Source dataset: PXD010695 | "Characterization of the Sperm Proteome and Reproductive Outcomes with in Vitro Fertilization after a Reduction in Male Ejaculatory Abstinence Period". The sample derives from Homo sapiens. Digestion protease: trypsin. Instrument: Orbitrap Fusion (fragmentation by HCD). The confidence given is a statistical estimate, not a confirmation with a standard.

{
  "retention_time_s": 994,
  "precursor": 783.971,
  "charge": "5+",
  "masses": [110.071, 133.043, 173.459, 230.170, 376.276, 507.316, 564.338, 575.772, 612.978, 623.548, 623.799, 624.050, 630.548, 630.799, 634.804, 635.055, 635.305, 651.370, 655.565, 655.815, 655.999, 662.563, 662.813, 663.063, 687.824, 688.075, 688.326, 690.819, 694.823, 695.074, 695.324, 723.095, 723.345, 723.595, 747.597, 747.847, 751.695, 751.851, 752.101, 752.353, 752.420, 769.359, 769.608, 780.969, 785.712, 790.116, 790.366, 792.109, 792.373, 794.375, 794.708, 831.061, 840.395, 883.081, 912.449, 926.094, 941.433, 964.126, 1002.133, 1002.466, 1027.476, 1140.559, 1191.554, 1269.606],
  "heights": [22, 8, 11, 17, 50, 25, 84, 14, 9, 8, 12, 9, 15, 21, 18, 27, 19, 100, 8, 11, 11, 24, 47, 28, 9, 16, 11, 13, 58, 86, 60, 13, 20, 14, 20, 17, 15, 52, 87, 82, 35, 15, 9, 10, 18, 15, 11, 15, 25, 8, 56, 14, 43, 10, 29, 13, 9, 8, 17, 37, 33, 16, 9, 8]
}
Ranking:
1. [+229.1629]-AASMSN[+0.9840]RSDK[+229.1629]AEEQC[+57.0215]QEHQELDC[+57.0215]TSGMK[+229.1629] - fairly high
Modified residues: a TMT 6/10/11-plex tag on the N-terminus, deamidation on N6, a TMT 6/10/11-plex tag on K10, carbamidomethylation on C15, carbamidomethylation on C23 and a TMT 6/10/11-plex tag on K28
Elemental formula: C148[13C]12H262N43[15N]3O59S4
Calculated monoisotopic mass: 3914.8112 Da
Share of listed intensity explained: 43%
Bond coverage: 15 of 27
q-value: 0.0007
Precursor neutral mass: 3914.819 Da
Labelled peaks: 376.28 y1; 507.32 y2; 564.34 y3; 651.37 y4; 752.42 y5; 912.45 y6; 1027.48 y7; 1140.56 y8; 1269.61 y9; 635.31 y9(2+); 792.37 b6; 575.77 b9(2+); 612.98 b13(3+); 751.70 b16(3+); 1191.55 b17(2+); 794.71 b17(3+); 840.40 b18(3+); 883.08 b19(3+); 926.09 b20(3+); 1002.13 b22(3+); 690.82 y10-NH3(2+); 110.07 imm. H; 133.04 imm. C(cam); 230.17 whole tag; 1002.47 b22(3+) isotope